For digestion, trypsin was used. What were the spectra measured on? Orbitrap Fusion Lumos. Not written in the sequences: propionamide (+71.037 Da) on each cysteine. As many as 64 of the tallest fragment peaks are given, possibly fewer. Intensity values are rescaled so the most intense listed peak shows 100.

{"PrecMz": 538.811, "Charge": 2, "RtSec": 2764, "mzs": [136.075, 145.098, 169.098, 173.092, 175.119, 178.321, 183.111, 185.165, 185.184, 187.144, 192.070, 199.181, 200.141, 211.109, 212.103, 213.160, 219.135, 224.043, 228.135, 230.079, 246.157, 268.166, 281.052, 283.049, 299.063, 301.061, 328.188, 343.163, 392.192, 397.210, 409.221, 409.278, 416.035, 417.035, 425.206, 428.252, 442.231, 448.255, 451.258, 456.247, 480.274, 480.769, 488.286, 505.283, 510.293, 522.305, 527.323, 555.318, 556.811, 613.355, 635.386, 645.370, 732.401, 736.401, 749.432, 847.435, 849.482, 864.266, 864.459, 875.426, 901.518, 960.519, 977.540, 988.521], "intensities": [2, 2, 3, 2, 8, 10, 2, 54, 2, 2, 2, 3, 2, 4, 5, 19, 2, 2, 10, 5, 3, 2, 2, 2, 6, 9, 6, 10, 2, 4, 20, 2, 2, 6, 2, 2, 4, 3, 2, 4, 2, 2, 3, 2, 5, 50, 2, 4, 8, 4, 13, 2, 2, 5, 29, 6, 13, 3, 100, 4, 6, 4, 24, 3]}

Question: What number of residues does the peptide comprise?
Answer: 9 amino acid residues.

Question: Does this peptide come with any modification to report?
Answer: Negative.

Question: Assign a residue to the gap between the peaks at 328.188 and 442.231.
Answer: Gap: 114.043 | Match: asparagine (N) | Residue mass: 114.043

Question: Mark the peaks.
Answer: 175.119 y1 +R, 246.157 y2 +A, 409.221 y3 +Y, 522.305 y4 +I, 635.386 y5 +I, 749.432 y6 +N, 864.459 y7 +D, 977.540 y8 +L, 213.160 b2 +VL, 328.188 b3 +D, 442.231 b4 +N, 555.318 b5 +I, 392.192 y3-17, 505.283 y4-17, 732.401 y6-17, 847.435 y7-17, 960.519 y8-17, 480.274 y8-18^2, 425.206 b4-17, 185.165 a2, 527.323 a5, 200.141 int(NI-28), 228.135 int(NI), 230.079 int(DN), 343.163 int(LDN), 456.247 int(LDNI), 136.075 Y immonium

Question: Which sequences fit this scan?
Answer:
1. VLDNIIYAR (prob. 99%)

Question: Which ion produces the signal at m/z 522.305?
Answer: m/z: 522.305 | Ion: y4 | Description: the last 4 residues (IYAR), charge 1+

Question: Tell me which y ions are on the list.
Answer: y1, y2, y3, y4, y5, y6, y7 and y8.

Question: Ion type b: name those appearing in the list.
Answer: b2, b3, b4 and b5.

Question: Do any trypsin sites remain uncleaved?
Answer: No missed cleavages.